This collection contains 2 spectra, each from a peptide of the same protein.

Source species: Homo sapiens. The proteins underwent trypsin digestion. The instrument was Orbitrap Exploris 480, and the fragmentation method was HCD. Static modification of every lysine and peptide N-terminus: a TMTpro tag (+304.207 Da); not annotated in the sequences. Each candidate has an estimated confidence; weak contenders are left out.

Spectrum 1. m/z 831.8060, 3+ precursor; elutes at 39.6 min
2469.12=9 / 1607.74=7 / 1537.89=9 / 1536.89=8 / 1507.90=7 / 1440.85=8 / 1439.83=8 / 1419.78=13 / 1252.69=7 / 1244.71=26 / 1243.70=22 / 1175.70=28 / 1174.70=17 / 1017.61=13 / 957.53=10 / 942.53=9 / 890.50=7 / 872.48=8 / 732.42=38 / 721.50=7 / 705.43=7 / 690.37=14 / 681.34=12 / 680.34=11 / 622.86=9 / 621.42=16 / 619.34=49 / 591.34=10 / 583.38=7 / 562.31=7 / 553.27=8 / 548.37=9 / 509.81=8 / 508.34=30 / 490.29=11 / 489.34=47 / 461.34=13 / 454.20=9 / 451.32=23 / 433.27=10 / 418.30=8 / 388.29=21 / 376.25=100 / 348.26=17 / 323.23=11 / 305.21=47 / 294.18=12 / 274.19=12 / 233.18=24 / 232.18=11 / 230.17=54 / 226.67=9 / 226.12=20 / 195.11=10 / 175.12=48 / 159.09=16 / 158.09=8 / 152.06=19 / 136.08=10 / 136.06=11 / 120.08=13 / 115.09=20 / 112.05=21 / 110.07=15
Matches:
#1 ANELPQPPVPEPANAGKR (prob. 99%)
Identified fragments: y1-NH3 at 158.09 | y1 at 175.12 | internal PPV at 294.18 | tag ion at 305.21 | a1 at 348.26 | b1 at 376.25 | b2 at 490.29 | a3 at 591.34 | b3 at 619.34 | b4 at 732.42 | b6 at 957.53 | y7 at 1017.61 | y9 at 1243.70 | y9 isotope at 1244.71 | y11 at 1439.83 | y12 at 1536.89 | y12 isotope at 1537.89

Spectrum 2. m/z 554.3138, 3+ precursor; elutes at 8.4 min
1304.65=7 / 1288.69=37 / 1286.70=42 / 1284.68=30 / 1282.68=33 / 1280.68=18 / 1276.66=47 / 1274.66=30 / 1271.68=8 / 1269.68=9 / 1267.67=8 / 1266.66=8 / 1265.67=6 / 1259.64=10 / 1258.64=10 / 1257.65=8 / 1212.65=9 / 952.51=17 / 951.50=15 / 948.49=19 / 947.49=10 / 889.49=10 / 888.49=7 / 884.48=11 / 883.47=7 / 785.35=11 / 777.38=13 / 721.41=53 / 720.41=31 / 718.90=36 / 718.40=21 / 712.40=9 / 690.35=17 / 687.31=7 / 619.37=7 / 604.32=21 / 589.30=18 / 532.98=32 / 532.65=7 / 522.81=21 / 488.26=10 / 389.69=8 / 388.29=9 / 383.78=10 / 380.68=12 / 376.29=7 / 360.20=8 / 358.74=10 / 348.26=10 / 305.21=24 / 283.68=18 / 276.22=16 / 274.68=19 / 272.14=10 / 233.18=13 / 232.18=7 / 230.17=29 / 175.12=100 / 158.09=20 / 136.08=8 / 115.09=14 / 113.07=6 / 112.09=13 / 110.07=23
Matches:
#1 M(+15.99)KSTTQANR (prob. 99%)
Identified fragments: imm(R-NH3) at 112.09 | y1-NH3 at 158.09 | y1 at 175.12 | y2-NH3 at 272.14 | tag ion at 305.21 | y3 at 360.20 | y7-NH3(2+) at 380.68 | y4 at 488.26 | parent-CH4SO(3+) at 532.98 | y5 at 589.30 | y6 at 690.35 | y7 at 777.38

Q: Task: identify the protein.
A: General transcription factor II-I (GTF2I, P78347).

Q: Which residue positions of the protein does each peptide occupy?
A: MKSTTQANR (93-101), ANELPQPPVPEPANAGKR (327-344).

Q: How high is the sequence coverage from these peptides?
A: Covered: 27 of 998 residues = 3%.